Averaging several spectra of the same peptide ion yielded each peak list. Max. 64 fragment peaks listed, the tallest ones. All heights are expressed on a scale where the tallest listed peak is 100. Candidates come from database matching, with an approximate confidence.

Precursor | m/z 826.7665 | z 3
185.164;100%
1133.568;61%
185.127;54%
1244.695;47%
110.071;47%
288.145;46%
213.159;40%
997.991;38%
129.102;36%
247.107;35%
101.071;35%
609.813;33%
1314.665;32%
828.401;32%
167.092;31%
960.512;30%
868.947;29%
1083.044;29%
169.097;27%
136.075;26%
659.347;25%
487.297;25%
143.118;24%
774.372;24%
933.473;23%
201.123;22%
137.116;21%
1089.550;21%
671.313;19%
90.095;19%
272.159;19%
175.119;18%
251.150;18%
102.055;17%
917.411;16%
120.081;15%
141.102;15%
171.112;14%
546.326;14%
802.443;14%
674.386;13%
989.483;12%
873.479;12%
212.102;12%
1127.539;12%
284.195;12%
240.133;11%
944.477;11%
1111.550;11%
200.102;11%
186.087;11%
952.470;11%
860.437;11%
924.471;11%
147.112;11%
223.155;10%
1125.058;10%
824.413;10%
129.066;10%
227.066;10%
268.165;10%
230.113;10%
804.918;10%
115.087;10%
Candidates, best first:
1. IVTGIEEQR[+10.0083]QPQESAQQYVVR[+10.0083] 99%
Matched intensity: 51%; Source protein: dTTP/UTP pyrophosphatase (yhdE, P25536); Position in protein: 27-47; Stretches of unproven order: I1-V2, G4-I5, R9-Q10, P11-Q12, Y18-V19
Explained peaks: 185.127 y1 | 284.195 y2 | 546.326 y4 | 674.386 y5 | 802.443 y6 | 873.479 y7 | 960.512 y8 | 1089.550 y9 | 1314.665 y11 | 804.918 y13 2+ | 868.947 y14 2+ | 933.473 y15 2+ | 997.991 y16 2+ | 1083.044 y18 2+ | 1133.568 y19 2+ | 213.159 b2 | 860.437 y14-NH3 2+ | 924.471 y15-H2O 2+ | 989.483 y16-NH3 2+ | 1125.058 y19-NH3 2+ | 185.164 a2 | 143.118 internal GI-CO | 171.112 internal GI | 200.102 internal AQ | 201.123 internal VT | 272.159 internal TGI | 101.071 imm Q | 102.055 imm E | 136.075 imm Y

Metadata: The sample was taken from Escherichia coli. Fragmentation by HCD.